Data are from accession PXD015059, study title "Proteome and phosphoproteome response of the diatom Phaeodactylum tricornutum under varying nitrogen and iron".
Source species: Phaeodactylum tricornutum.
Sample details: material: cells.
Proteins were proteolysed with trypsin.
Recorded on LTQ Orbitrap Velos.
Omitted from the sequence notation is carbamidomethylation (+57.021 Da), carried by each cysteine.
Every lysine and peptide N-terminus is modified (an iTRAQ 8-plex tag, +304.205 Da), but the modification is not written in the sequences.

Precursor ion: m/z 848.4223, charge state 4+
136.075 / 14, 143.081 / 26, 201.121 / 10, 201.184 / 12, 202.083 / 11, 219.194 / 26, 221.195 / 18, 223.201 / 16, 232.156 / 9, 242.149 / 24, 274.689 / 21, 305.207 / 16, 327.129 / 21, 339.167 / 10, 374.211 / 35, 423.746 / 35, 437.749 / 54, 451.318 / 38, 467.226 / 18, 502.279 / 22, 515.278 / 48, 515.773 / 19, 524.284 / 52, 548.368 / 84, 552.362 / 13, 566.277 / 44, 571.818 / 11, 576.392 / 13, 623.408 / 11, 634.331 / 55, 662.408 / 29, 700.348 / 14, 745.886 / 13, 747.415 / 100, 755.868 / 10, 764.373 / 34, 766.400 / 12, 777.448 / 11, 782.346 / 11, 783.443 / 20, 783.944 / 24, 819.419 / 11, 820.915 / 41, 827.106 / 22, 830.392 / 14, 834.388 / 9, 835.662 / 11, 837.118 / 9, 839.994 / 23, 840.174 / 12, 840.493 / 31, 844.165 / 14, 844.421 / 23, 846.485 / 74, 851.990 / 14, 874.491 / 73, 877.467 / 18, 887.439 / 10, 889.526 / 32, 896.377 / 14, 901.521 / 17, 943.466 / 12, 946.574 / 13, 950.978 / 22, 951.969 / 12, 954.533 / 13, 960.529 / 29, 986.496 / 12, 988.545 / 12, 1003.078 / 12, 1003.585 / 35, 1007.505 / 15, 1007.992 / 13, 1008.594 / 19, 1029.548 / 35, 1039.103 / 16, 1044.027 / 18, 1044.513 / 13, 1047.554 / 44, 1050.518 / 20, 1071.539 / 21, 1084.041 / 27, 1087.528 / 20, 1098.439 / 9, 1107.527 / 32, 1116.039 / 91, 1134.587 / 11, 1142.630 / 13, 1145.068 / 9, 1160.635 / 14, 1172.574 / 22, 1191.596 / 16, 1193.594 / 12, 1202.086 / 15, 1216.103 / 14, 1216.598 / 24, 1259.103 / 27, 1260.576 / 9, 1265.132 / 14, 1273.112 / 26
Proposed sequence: none found